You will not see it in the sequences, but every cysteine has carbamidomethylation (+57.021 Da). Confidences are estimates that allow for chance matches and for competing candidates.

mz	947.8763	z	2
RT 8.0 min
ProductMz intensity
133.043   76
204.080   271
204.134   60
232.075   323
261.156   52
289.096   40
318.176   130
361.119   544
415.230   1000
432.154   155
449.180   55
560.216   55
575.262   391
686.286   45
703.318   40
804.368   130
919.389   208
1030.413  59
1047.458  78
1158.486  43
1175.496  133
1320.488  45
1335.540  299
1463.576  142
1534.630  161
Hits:
1. CAEAQCQQDTQCPGGGK	0.99
Modifications: only the fixed ones
Molecular formula: C71H115N25O30S3
Monoisotopic mass: 1893.7404 Da
Share of listed intensity explained: 99%
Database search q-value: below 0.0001
Protein's organism: Myxococcus xanthus
Order not fixed by the main ion series: C1-A2, G16-K17
Annotation:
204.134	y2
261.156	y3
318.176	y4
415.230	y5
575.262	y6
703.318	y7
804.368	y8
919.389	y9
1047.458	y10
1175.496	y11
1335.540	y12
1463.576	y13
1534.630	y14
232.075	b2
361.119	b3
432.154	b4
560.216	b5
1320.488	b11
686.286	y7-NH3
1030.413	y10-NH3
1158.486	y11-NH3
133.043	a1
204.080	a2
289.096	internal QC

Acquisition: The specimen is from Myxococcus xanthus DK 1622. Sample conditions: strain: DK1622 derivative. Protein digestion was performed with trypsin. Instrument used: Q Exactive.